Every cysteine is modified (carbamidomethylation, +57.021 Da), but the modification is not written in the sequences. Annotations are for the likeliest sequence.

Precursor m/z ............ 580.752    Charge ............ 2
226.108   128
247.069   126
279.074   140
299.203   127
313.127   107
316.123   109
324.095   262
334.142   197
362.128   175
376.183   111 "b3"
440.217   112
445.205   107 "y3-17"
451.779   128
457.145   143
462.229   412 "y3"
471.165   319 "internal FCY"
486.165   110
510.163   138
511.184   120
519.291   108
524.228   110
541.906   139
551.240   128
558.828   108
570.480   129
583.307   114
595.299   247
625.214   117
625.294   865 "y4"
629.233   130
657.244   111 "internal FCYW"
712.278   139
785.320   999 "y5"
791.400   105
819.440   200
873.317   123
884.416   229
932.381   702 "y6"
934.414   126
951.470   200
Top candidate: DLFCYWEK
Certainty: 0.98
Elemental formula: C55H73N11O15S
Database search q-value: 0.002
Specificity: one end was not made by the enzyme
Order not fixed by the main ion series: D1-L2, W6-K8

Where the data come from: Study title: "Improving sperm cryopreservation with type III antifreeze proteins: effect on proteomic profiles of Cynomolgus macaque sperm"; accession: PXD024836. The proteins underwent trypsin digestion. What were the spectra measured on? timsTOF Pro.